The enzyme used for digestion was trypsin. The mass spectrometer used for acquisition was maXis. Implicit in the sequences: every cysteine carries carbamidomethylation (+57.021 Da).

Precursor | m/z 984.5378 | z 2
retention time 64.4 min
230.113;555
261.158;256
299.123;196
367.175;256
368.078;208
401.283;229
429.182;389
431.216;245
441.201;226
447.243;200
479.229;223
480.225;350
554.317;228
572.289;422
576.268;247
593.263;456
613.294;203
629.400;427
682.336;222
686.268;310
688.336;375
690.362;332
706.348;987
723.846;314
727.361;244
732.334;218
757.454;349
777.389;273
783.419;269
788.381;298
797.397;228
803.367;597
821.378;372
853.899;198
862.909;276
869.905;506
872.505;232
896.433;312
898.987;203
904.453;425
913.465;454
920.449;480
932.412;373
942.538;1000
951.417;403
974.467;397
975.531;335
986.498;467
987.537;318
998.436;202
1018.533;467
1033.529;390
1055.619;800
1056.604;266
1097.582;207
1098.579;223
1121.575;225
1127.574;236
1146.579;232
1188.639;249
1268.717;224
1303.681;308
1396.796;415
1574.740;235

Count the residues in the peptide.
17 amino acid residues.

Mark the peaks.
y3 401.283
y5 629.400
y6 757.454
y8 942.538
y9 1055.619
y11 1268.717
y12 1396.796
b5 572.289
b8 913.465
b10 1097.582
b4-H2O 441.201
b6-H2O 682.336
b8-NH3 896.433
precursor-H2O^2 975.531
b10 M+1 1098.579

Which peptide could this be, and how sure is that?
ESELIQNVLANQEVILR
ID confidence: high

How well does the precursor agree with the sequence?
Against the calculated m/z of 984.5417, the error is -3.9 ppm.

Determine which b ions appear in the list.
b5, b8 and b10.

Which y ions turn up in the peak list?
y3, y5, y6, y8, y9, y11 and y12.